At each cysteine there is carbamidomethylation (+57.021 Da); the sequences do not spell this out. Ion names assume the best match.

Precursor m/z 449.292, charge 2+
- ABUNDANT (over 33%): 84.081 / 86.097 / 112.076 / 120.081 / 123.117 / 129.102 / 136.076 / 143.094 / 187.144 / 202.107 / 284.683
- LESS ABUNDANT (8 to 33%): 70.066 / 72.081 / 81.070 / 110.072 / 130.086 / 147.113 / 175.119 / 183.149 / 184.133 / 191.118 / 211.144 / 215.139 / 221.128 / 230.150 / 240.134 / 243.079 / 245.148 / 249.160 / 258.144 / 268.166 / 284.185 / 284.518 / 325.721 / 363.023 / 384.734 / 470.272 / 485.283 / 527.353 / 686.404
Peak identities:
mz,ion
70.066,immonium P
72.081,immonium V
84.081,immonium K-NH3
86.097,immonium L/I
129.102,y1-H2O+
130.086,y1-NH3+
147.113,y1+
230.150,a2+
240.134,b2-H2O+
258.144,b2+
527.353,y5+
Peptide candidates: {"KEIPVAIK": "90%"}
Formula: C42H76N10O11
Explained intensity: 25%
Protein's organism: Mus musculus
Stretches of unproven order: K1-E2, P4-I7

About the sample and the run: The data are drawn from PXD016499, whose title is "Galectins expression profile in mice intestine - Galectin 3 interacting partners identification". The analysed material came from Mus musculus. Recorded for this sample: strain: C57BL/6; material: jejunum enterocytes. Enzyme used for proteolysis: trypsin. Precursor fragmentation: HCD.